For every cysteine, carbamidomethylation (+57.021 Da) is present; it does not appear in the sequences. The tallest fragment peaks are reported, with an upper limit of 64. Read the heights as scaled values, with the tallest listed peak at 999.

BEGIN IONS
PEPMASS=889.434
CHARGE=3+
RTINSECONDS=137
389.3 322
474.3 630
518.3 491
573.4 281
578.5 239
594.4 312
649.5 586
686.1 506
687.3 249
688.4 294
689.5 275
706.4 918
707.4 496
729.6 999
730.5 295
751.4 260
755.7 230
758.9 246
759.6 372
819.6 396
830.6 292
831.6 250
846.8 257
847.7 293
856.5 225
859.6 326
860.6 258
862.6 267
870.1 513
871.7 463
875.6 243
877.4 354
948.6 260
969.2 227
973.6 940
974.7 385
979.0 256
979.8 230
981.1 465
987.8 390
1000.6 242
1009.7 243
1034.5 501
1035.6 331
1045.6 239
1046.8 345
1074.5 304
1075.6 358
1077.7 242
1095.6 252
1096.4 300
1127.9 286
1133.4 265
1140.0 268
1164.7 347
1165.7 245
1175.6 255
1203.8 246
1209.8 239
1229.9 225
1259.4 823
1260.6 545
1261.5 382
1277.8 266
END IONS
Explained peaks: 389.3 is y3, 518.3 is y4, 649.5 is y5, 688.4 is y6-H2O, 706.4 is y6, 707.4 is y6 iso1, 819.6 is y7, 948.6 is y8, 981.1 is b19(2+), 1000.6 is b20-H2O(2+), 1009.7 is b20(2+), 1077.7 is y9, 1140.0 is b22(2+), 1164.7 is y10, 1165.7 is y10 iso1, 1277.8 is y11
Ranking:
1. AM[+15.9949]LQ[+0.9840]DIATLTGGTVISEEIGMELEK, probability 25%
2. AM[+15.9949]LQDIATLTGGTVISEEIGMELEK with an M+1 precursor, probability 10%
The extra dalton could be deamidation or an isotope peak.

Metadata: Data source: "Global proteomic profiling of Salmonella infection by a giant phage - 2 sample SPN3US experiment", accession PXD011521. Proteins were cut into peptides with trypsin. MS used: LTQ Orbitrap Velos. Fragments were measured at unit resolution, so match them within 0.5 m/z.